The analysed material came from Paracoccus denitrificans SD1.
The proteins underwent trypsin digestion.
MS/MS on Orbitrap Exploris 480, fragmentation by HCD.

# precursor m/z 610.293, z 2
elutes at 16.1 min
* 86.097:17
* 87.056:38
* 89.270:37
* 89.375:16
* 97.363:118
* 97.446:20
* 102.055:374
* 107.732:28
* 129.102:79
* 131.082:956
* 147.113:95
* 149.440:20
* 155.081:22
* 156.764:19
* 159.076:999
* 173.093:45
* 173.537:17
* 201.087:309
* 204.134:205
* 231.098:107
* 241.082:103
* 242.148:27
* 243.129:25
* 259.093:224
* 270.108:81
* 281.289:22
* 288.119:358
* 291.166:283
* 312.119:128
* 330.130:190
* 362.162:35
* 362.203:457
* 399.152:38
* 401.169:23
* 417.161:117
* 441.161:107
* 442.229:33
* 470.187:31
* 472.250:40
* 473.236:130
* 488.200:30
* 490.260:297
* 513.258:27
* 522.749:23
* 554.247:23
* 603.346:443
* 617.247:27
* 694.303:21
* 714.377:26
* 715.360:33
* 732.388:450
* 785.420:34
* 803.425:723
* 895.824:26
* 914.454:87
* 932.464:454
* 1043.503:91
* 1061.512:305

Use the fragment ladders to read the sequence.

For the precursor at m/z 610.293 in charge state 2+, the neutral mass is 1218.571 Da.

y-ion series, C-terminus onward, starting at 19.018 (water plus a proton):
y1 147.113: +128.095 = K
y2 204.134: +57.021 = G
y3 291.166: +87.032 = S
y4 362.203: +71.037 = A
y5 490.260: +128.057 = Q
y6 603.346: +113.086 = L/I
y7 732.388: +129.042 = E
y8 803.425: +71.037 = A
y9 932.464: +129.039 = E
y10 1061.512: +129.048 = E
End of the y ladder to MH+: 158.07 = a gap that may be A + S, or G + T (this step gives no order)

b ladder (N-terminus first), start = proton (1.007):
b2 159.076: +158.069 = a gap that may be A + S, or G + T (this step gives no order)
b3 288.119: +129.043 = E
b4 417.161: +129.042 = E
b5 488.200: +71.039 = A
b6 617.247: +129.047 = E

Combined: [gap 158.069]EEAELQASGK. These steps give only the mass of each gap. Read L as L or I.

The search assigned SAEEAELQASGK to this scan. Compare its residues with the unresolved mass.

SA weighs 158.069, for the gap of 158.069.
Whole peptide: calculated 1218.573 Da, measured 1218.571.

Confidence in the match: 99%
Assignments: y1 at 147.113, y2 at 204.134, y3 at 291.166, y4 at 362.203, y5 at 490.260, y6 at 603.346, y7 at 732.388, y8 at 803.425, y9 at 932.464, y10 at 1061.512, b2 at 159.076, b3 at 288.119, b4 at 417.161, b5 at 488.200, b6 at 617.247, y1-H2O at 129.102, y5-H2O at 472.250, y5-NH3 at 473.236, y7-H2O at 714.377, y7-NH3 at 715.360, y8-H2O at 785.420, y9-H2O at 914.454, y10-H2O at 1043.503, y10-NH3^2 at 522.749, b3-H2O at 270.108, b4-H2O at 399.152, b5-H2O at 470.187, a2 at 131.082, internal-AE-CO at 173.093, internal-AE at 201.087, internal-EE-CO at 231.098, internal-EE-H2O at 241.082, internal-LQ at 242.148, internal-EE at 259.093, internal-AEE-H2O at 312.119, internal-AEE at 330.130, internal-AEEA at 401.169, internal-AELQ at 442.229, immonium L/I at 86.097, immonium E at 102.055